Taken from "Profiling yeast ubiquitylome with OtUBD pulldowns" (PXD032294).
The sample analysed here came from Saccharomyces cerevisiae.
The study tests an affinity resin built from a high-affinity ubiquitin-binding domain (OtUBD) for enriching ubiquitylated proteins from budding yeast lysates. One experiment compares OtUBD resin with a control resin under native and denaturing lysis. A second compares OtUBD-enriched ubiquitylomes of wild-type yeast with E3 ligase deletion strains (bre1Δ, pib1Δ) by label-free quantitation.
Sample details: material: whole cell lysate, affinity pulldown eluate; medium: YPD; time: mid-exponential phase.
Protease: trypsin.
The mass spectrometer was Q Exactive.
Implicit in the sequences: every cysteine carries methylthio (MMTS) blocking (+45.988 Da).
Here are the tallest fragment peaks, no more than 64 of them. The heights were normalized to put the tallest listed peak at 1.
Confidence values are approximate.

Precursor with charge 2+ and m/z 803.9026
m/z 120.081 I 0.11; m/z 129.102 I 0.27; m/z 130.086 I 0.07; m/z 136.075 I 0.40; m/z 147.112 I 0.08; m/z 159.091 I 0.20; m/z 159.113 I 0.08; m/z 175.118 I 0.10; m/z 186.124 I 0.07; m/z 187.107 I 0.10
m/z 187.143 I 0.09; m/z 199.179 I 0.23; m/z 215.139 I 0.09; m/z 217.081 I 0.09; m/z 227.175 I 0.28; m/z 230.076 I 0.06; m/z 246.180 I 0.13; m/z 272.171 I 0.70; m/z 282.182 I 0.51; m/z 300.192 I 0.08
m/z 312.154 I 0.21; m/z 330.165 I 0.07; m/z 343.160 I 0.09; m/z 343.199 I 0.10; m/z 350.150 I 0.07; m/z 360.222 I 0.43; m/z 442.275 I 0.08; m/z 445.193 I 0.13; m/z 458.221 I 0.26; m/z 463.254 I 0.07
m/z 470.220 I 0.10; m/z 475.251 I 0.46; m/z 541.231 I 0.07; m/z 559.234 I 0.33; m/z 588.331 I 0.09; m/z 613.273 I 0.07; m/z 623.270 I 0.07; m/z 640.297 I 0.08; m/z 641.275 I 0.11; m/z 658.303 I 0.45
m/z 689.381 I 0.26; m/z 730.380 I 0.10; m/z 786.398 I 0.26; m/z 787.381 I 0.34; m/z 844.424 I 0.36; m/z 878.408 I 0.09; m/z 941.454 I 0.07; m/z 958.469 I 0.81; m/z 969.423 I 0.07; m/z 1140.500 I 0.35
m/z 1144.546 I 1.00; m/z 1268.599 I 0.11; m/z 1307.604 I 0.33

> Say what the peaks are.
Imm-Y	136.075
Imm-W	159.091
a2	159.113
y1	175.118
b2	187.107
y2	272.171
b3-H2O	282.182
b3	300.192
int(YW)	350.150
y4	442.275
b4	463.254
y7	730.380
y8	844.424
y9	958.469
y10	1144.546
y11	1307.604

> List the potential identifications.
VSLYWNNNSSGIPR (0.99)